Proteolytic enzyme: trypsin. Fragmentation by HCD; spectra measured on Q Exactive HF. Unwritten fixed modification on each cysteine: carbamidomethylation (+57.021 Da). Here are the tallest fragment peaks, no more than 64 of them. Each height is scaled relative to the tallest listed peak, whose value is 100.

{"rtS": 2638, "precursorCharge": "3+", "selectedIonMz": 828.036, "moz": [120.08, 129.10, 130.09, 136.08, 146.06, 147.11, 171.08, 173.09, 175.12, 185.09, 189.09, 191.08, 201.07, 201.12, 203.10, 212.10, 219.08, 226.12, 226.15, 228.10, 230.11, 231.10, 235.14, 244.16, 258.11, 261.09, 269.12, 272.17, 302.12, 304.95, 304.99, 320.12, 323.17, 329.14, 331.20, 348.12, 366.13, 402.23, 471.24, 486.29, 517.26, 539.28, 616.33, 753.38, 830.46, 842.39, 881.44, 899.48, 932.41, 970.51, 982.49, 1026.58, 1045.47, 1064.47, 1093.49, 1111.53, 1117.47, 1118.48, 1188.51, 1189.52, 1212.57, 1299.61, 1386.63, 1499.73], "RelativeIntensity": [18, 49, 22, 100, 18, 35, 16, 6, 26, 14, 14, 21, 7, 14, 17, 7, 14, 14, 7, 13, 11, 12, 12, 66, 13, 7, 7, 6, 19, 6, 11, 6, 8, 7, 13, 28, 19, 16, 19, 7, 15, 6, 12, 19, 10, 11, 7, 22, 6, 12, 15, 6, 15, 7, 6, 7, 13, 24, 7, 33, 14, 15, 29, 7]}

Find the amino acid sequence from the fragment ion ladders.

The 3+ precursor at m/z 828.036 corresponds to a neutral mass of 2481.086 Da.

For the y series, read from the C-terminus and start from water plus a proton (19.018):
y1 147.11: +128.09 = K
y2 244.16: +97.05 = P
y3 331.20: +87.04 = S
y4 402.23: +71.03 = A
y5 517.26: +115.03 = D
y6 616.33: +99.07 = V
y7 753.38: +137.05 = H
y8 881.44: +128.06 = Q
y9 982.49: +101.05 = T
y10 1111.53: +129.04 = E
y11 1212.57: +101.04 = T
y12 1299.61: +87.04 = S
y13 1386.63: +87.02 = S
y14 1499.73: +113.10 = L/I
End of the y ladder to MH+: 982.36 = a gap (residues unknown)

b series read N-terminus first; origin at a proton (1.007):
b2 219.08: +218.07 = tentatively A + M(+15.99), or M + S, order unknown
b3 320.12: +101.04 = T

Across the two ladders, b 320.12 to the complement of y 1499.73: 663.25 = a gap (residues unknown)

From these steps alone: <gap 218.07>T<gap 663.25>LSSTETQHVDASPK. Any L could be I.

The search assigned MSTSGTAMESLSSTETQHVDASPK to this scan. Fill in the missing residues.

- MS: calculated 218.073, observed 218.07
- SGTAMES: calculated 663.253, observed 663.25
The peptide's calculated mass is 2481.100 Da.

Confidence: 0.99
Ions assigned:
* 147.11 = y1
* 244.16 = y2
* 331.20 = y3
* 402.23 = y4
* 517.26 = y5
* 616.33 = y6
* 753.38 = y7
* 881.44 = y8
* 982.49 = y9
* 1111.53 = y10
* 1212.57 = y11
* 1299.61 = y12
* 1386.63 = y13
* 1499.73 = y14
* 219.08 = b2
* 320.12 = b3
* 129.10 = y1-H2O
* 130.09 = y1-NH3
* 226.15 = y2-H2O
* 201.07 = b2-H2O
* 302.12 = b3-H2O
* 191.08 = a2
* 212.10 = GTA-H2O internal
* 230.11 = GTA internal
* 348.12 = MES internal